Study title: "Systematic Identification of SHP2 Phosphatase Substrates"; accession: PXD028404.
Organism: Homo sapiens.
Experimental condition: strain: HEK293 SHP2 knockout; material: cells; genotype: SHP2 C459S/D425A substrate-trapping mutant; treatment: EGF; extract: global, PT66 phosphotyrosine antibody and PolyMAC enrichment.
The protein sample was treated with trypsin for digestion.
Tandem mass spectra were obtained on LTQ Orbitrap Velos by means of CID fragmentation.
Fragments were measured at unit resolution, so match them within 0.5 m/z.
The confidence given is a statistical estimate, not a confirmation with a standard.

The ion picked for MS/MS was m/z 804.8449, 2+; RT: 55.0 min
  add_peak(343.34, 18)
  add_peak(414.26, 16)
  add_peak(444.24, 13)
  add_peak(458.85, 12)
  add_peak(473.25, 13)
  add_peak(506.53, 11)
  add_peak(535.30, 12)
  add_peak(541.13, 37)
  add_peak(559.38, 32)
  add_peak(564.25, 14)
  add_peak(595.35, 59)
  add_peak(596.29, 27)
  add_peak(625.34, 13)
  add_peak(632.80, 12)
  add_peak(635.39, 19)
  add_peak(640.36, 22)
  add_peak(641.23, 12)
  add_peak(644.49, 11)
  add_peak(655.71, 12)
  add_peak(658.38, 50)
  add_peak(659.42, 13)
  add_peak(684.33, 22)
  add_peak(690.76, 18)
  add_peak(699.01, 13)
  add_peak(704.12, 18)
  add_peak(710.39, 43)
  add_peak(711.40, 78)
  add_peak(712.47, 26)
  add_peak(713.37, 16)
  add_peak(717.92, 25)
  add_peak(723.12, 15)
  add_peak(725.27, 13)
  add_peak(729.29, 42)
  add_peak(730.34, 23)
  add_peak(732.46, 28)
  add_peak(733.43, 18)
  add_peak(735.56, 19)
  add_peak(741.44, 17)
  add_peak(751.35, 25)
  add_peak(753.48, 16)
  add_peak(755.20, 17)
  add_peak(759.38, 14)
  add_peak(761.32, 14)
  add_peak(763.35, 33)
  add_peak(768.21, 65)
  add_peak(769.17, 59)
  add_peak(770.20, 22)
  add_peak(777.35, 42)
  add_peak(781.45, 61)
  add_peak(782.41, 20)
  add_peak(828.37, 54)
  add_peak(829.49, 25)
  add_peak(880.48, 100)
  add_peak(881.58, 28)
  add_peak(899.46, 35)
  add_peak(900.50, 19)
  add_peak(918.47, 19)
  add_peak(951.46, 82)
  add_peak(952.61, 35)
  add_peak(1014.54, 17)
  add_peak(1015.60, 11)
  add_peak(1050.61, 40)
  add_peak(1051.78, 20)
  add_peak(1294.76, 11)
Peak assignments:
mz,ion
559.38,b4
595.35,y5
596.29,y5 M+1
640.36,b5-H2O
658.38,b5
659.42,b5 M+1
704.12,y12^2
710.39,y6
711.40,b6-H2O
712.47,b6-H2O M+1
729.29,b6
730.34,b6 M+1
781.45,y7
782.41,y7 M+1
828.37,b7
829.49,b7 M+1
880.48,y8
881.58,y8 M+1
899.46,b8
900.50,b8 M+1
951.46,y9
952.61,y9 M+1
1014.54,b9
1015.60,b9 M+1
1050.61,y10
1051.78,y10 M+1
Suggested sequence: DSLY[Phospho]VAVADFEGDK
Reliability: 90%
Next best: DS[Phospho]LYVAVADFEGDK (5%)
Elemental formula: C68H102N15O28P; Mass error: -0.2 ppm; Cleavages seen: 7 of 13; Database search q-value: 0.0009; From protein: SH3 and PX domain-containing protein 2B (SH3PXD2B, A1X283); Location: 852-865; Organism: Homo sapiens; Neutral mass: 1607.675 Da